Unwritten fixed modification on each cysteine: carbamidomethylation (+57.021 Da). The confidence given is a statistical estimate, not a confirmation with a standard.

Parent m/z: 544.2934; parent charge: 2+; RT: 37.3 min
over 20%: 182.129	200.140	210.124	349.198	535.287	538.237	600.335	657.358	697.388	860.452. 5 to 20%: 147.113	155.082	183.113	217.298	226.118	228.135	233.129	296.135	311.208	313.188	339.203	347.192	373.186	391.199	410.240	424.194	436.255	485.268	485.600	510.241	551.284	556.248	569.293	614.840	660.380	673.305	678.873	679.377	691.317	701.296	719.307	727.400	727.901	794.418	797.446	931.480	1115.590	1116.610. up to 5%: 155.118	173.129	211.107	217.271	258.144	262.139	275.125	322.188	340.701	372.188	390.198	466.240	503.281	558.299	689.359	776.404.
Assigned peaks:
  147.113 y1 +K
  262.139 y2 +D
  390.198 y3 +Q
  503.281 y4 +L
  600.335 y5 +P
  697.388 y6 +P
  349.198 y6^2+
  860.452 y7 +Y
  228.135 b2 +QV
  391.199 b3 +Y
  372.188 y3-H2O
  485.268 y4-H2O
  679.377 y6-H2O
  210.124 b2-H2O
  211.107 b2-NH3
  373.186 b3-H2O
  200.140 a2
  535.287 precursor-H2O^2+
  339.203 int(PLQ)
  436.255 int(PPLQ)
  551.284 int(PPLQD)
Proposed peptides:
* QVYPPLQDK | 99%
Mods: none
Chemical formula: C50H78N12O15
Calculated mass: 1086.5710 Da
Error: +1.2 ppm
Matched intensity: 49%
Bonds covered: 7 of 8
Source protein: S-arrestin (sagb, Q4V8R0)
Protein positions: 84-92

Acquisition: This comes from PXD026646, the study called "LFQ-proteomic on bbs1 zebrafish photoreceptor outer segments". Sample origin: Danio rerio. The peptides result from digestion with trypsin. These are HCD spectra acquired on Q Exactive HF.